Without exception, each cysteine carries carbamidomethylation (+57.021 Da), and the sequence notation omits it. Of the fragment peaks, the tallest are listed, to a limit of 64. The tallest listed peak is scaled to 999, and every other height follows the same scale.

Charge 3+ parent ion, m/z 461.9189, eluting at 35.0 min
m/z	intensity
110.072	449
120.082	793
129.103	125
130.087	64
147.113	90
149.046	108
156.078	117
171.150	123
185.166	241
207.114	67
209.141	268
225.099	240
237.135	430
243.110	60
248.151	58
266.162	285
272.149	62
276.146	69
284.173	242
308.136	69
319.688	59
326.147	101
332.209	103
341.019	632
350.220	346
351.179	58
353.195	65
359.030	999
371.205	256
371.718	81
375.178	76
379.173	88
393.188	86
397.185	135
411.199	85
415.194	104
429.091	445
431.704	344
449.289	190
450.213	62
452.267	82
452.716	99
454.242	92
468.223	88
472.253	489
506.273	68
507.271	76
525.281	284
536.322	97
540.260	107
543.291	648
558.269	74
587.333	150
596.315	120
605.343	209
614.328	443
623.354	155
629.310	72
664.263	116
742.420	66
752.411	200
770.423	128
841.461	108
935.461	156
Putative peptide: LVHVSSFAATSHK
Confidence: confident
Chemical formula: C62H98N18O18 | Intensity explained: 63% | From protein: Kelch-like protein 6 (KLHL6, Q8WZ60) | Observed mass: 1382.735 Da
Labelled peaks: 110.07 (imm. H), 120.08 (imm. F), 129.10 (y1-H2O), 130.09 (y1-NH3), 147.11 (y1), 185.17 (a2), 209.14 (int. VH-CO), 225.10 (int. SH), 237.14 (int. VH), 266.16 (y2-H2O), 272.15 (y5++), 284.17 (y2), 308.14 (int. TSH-H2O), 326.15 (int. TSH), 332.21 (b3-H2O), 350.22 (b3), 353.20 (y3-H2O), 371.21 (y3), 397.19 (int. ATSH), 411.20 (int. HVSS), 449.29 (b4), 454.24 (y4-H2O), 472.25 (y4), 525.28 (y5-H2O), 536.32 (b5), 543.29 (y5), 596.32 (y6-H2O), 605.34 (b6-H2O), 614.33 (y6), 623.35 (b6), 752.41 (b7-H2O), 770.42 (b7), 841.46 (b8), 935.46 (y9)

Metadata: Species of origin: Homo sapiens. Which fragmentation method? HCD.